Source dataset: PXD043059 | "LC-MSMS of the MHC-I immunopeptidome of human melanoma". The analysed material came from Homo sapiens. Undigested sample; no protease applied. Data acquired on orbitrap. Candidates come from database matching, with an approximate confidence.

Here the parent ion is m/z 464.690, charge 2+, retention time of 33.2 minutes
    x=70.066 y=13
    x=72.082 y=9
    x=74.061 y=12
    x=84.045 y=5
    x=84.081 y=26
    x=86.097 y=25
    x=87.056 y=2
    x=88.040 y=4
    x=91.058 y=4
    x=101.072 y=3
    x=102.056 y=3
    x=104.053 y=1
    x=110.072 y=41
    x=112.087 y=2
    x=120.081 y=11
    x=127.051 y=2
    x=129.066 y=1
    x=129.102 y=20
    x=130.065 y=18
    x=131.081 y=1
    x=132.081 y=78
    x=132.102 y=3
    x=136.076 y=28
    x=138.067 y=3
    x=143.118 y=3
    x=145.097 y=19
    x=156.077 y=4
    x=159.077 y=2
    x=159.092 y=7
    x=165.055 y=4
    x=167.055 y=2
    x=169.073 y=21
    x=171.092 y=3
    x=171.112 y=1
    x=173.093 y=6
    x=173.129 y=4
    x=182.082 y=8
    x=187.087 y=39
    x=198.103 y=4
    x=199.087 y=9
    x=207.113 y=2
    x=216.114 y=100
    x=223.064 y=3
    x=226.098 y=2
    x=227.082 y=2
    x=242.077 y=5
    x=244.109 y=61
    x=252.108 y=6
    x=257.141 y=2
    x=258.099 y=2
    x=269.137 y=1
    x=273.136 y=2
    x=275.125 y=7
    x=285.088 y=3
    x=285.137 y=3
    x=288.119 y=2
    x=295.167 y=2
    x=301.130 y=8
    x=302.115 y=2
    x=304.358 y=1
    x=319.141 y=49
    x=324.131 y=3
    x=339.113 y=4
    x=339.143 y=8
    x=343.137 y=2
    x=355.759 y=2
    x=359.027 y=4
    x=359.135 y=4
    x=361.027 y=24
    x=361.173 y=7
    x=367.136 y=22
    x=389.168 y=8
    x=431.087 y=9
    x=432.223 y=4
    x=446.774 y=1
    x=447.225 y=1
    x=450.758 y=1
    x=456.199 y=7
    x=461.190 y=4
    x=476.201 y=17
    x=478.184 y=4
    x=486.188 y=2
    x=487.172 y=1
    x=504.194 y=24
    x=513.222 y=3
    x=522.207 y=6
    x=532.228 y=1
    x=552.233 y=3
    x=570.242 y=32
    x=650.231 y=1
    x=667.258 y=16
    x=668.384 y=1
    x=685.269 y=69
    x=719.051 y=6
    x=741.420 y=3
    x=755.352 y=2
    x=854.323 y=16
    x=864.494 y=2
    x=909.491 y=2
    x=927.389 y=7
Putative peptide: GWDGGHHY, confident, 99%
Theoretical neutral mass: 927.3624 Da; Explained intensity: 46%; Observed mass: 927.365 Da; Residues whose order the peaks leave open: G1-W2
Matched peaks:
- 216.114: a2
- 685.269: y6
- 244.109: b2
- 319.141: y2
- 110.072: immonium H
- 570.242: y5
- 136.076: immonium Y
- 367.136: internal-DGGH
- 667.258: y6-18
- 389.168: internal-GGHH
- 182.082: y1
- 301.130: y2-18
- 159.092: immonium W
- 275.125: internal-HH
- 456.199: y3
- 252.108: internal-GGH
- 359.135: b3
- 88.040: immonium D
- 513.222: y4
- 226.098: b2-18
- 302.115: internal-WD
- 343.137: y6(2+)